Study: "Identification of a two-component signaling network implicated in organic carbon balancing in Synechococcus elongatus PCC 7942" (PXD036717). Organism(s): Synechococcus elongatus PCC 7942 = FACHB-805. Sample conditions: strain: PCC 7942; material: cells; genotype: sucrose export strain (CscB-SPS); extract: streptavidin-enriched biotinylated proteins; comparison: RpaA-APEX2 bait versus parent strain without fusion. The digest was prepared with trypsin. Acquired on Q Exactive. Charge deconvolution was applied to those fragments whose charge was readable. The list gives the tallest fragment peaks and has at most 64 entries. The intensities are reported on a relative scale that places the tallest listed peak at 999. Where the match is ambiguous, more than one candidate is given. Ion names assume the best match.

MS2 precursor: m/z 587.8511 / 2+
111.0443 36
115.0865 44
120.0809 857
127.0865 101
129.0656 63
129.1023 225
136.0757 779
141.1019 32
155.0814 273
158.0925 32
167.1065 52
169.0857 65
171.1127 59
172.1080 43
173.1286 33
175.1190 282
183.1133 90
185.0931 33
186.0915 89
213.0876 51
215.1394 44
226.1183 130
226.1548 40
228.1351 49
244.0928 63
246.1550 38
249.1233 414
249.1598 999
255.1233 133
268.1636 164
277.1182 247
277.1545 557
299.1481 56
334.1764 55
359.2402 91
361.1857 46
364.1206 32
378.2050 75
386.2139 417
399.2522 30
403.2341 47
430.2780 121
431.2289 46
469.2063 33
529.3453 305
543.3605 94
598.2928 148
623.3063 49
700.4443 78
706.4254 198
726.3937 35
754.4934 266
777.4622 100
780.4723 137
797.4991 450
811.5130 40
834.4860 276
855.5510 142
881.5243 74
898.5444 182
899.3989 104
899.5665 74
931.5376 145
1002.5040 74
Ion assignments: {"Imm-Y": 136.0757, "y(1)-17": 158.0925, "int. GL": 171.1127, "y(1)": 175.1190, "int. IT": 215.1394, "a(2)": 249.1598, "b(2)": 277.1545, "y(3)": 359.2402, "b(3)": 378.2050, "y(7)(2+)": 399.2522, "y(5)": 529.3453, "y(6)": 700.4443, "y(7)-17": 780.4723, "y(7)": 797.4991, "y(8)-17": 881.5243, "y(8)": 898.5444}
Proposed peptide: YITPK(+43.01)GLALR
Est. probability: 90%
Elemental formula: C54H91N15O14 | Share of listed intensity explained: 41% | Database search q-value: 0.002 | Taxon: Synechococcus sp. | Order taken from the database: Y1-I2, G6-L7, A8-L9